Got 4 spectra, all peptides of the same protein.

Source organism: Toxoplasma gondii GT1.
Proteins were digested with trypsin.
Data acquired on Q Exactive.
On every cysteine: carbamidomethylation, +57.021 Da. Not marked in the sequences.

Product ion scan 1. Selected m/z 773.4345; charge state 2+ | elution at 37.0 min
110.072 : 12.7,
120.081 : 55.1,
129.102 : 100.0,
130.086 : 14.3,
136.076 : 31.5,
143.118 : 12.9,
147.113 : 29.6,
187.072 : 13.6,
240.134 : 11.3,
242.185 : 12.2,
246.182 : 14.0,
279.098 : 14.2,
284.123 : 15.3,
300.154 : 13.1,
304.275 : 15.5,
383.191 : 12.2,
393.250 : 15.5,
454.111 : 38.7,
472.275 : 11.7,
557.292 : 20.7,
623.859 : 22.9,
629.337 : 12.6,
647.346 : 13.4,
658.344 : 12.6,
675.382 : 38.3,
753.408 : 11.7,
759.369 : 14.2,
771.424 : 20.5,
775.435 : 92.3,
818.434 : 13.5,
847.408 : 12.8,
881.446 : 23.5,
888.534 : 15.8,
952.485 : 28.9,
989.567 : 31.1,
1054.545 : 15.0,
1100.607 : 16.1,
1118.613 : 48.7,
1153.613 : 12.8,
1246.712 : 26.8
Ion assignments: 120.08 [immonium F]; 129.10 [y1-H2O]; 130.09 [y1-NH3]; 147.11 [y1]; 187.07 [b2]; 242.19 [internal IK]; 246.18 [y2]; 284.12 [internal PGE]; 300.15 [b3]; 383.19 [internal PGEV]; 393.25 [y3]; 472.28 [internal IKET]; 557.29 [b5]; 623.86 [y11(2+)]; 658.34 [b6]; 753.41 [b7-H2O]; 771.42 [b7]; 775.44 [y7]; 888.53 [y8]; 989.57 [y9]; 1054.55 [b10]; 1100.61 [y10-H2O]; 1118.61 [y10]; 1153.61 [b11]; 1246.71 [y11]
First choice: DAIKETLPGEVFVK
Confidence: very high, 99%
Could also be: none found

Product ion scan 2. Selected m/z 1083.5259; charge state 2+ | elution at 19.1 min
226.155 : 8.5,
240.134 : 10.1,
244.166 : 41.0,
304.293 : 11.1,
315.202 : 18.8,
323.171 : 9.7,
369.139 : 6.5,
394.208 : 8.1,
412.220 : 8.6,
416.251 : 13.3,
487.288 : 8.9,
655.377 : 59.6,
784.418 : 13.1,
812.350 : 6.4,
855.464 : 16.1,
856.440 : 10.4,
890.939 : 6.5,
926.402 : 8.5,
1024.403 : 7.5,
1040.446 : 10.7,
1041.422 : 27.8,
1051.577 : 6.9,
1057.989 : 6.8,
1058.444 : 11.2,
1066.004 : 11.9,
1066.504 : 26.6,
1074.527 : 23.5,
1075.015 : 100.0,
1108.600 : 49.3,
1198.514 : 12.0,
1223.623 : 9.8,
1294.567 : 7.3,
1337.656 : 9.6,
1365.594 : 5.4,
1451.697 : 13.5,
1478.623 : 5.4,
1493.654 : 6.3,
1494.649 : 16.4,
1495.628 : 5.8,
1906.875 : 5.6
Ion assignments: 226.16 [y2-H2O]; 240.13 [internal PAA]; 244.17 [y2]; 315.20 [y3]; 369.14 [b4-NH3]; 412.22 [internal PAATA]; 416.25 [y4]; 487.29 [y5]; 655.38 [y7]; 784.42 [y8]; 812.35 [b8-NH3]; 855.46 [y9]; 890.94 [y18(2+)]; 926.40 [b9-NH3]; 1040.45 [b10-H2O]; 1041.42 [b10-NH3]; 1051.58 [y11]; 1058.44 [b10]; 1074.53 [precursor-H2O(2+)]; 1075.02 [precursor-NH3(2+)]; 1108.60 [y12]; 1223.62 [y13]; 1294.57 [b13-NH3]; 1337.66 [y14]; 1365.59 [b14-NH3]; 1451.70 [y15]; 1493.65 [b15-H2O]; 1494.65 [b15-NH3]
First choice: QGAESNKNNDGPVAEPAATAPK
Confidence: very high, 99%
Could also be: none found

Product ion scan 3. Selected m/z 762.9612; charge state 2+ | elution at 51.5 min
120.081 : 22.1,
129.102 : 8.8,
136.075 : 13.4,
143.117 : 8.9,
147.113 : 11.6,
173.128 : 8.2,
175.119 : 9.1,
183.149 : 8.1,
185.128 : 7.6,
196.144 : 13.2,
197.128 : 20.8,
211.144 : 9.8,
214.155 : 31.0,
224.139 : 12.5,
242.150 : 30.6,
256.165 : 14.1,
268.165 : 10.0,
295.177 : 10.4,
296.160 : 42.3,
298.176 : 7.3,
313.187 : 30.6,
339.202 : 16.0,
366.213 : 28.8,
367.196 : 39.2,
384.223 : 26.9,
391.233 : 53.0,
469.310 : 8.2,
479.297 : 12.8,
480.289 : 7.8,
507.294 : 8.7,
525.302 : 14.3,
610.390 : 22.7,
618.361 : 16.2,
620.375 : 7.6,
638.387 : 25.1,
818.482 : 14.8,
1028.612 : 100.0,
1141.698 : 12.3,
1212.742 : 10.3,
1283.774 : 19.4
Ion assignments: 120.08 [immonium F]; 129.10 [y1-H2O]; 147.11 [y1]; 183.15 [internal LP-CO]; 185.13 [internal LA]; 211.14 [internal LP]; 214.16 [a2]; 224.14 [b2-H2O]; 242.15 [b2]; 256.17 [internal LAA]; 268.17 [internal GIP]; 295.18 [b3-H2O]; 296.16 [b3-NH3]; 298.18 [internal PLS]; 313.19 [b3]; 366.21 [b4-H2O]; 367.20 [b4-NH3]; 384.22 [b4]; 391.23 [y3]; 479.30 [b5-H2O]; 525.30 [internal PLSLGG]; 618.36 [y6]; 818.48 [y8]; 1028.61 [y10]; 1141.70 [y11]; 1212.74 [y12]; 1283.77 [y13]
First choice: QLAALPLSLGGIPFK
Confidence: very high, 99%
Could also be: none found

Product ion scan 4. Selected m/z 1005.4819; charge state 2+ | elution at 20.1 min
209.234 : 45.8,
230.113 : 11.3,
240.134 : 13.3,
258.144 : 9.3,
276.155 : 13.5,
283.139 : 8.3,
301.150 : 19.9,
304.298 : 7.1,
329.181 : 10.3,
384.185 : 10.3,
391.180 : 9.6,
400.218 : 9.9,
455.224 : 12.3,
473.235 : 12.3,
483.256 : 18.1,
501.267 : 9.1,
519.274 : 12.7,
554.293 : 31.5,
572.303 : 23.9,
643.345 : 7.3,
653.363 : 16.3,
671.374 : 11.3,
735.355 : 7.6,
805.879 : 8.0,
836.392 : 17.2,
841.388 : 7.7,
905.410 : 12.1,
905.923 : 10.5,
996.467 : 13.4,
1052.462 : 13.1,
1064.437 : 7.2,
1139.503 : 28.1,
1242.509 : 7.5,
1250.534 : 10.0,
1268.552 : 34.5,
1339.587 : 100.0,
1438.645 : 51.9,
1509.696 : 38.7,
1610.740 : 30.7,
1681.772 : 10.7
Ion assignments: 230.11 [internal TGA]; 240.13 [b3-H2O]; 258.14 [b3]; 276.16 [y2]; 301.15 [internal TGAA]; 329.18 [b4]; 391.18 [y3]; 400.22 [b5]; 483.26 [b6-H2O]; 501.27 [b6]; 519.27 [y4]; 554.29 [b7-H2O]; 572.30 [b7]; 653.36 [b8-H2O]; 671.37 [b8]; 735.36 [y6]; 805.88 [y15(2+)]; 836.39 [y7]; 841.39 [y16(2+)]; 905.41 [y18(2+)]; 996.47 [precursor-H2O(2+)]; 1052.46 [y9]; 1139.50 [y10]; 1250.53 [y11-H2O]; 1268.55 [y11]; 1339.59 [y12]; 1438.65 [y13]; 1509.70 [y14]; 1610.74 [y15]; 1681.77 [y16]
First choice: VTGAATAVAESSETSEKDEK
Confidence: very high, 99%
Could also be: none found

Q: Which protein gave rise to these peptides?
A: HTH La-type RNA-binding domain-containing protein (TGGT1_268950, S7V5D6).

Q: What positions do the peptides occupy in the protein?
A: DAIKETLPGEVFVK (221-234), QLAALPLSLGGIPFK (317-331), VTGAATAVAESSETSEKDEK (480-499), QGAESNKNNDGPVAEPAATAPK (500-521).

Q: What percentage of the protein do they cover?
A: That is 71 of 543 residues, so 13%.